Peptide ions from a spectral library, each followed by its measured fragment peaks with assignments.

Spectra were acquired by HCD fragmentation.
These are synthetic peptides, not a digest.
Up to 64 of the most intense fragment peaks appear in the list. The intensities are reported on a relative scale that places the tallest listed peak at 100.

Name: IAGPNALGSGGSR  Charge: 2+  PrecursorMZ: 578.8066
110.071 [3]
129.102 [4]
147.113 [3]
157.133 [9] a2
169.097 [4]
175.119 [3] y1
185.128 [14] b2
187.144 [11]
215.139 [16]
242.150 [7] b3
269.125 [3] GPN internal
340.161 [6] AGPN internal
376.193 [6] y4
394.175 [3]
411.200 [3]
424.244 [5]
424.741 [3]
436.219 [10] b5-NH3
447.238 [3]
453.246 [10] b5
458.235 [47] y10++
463.226 [8] y5
472.245 [4]
477.741 [5] y11-H2O++
478.236 [23] y11-NH3++
479.255 [4]
486.746 [100] y11++
507.256 [13] b6-NH3
520.247 [59] y6
522.267 [33] y12++
524.285 [10] b6
527.258 [4]
535.236 [3]
547.307 [4]
556.947 [8]
557.278 [7]
560.251 [5]
561.278 [4]
569.249 [7]
569.796 [12] prec-H2O++
570.291 [18] prec-NH3++
572.275 [9]
572.607 [4]
572.943 [3]
573.270 [3]
618.321 [4]
620.348 [4]
633.331 [35] y7
637.369 [8] b7
679.397 [3]
682.303 [4]
704.368 [13] y8
708.811 [4]
725.379 [4]
757.370 [3]
818.407 [5] y9
854.346 [4]
857.420 [5]
915.466 [8] y10
941.384 [23]
943.375 [4]
972.486 [22] y11
1042.436 [6]
1043.520 [7] y12
Certainty: 0.99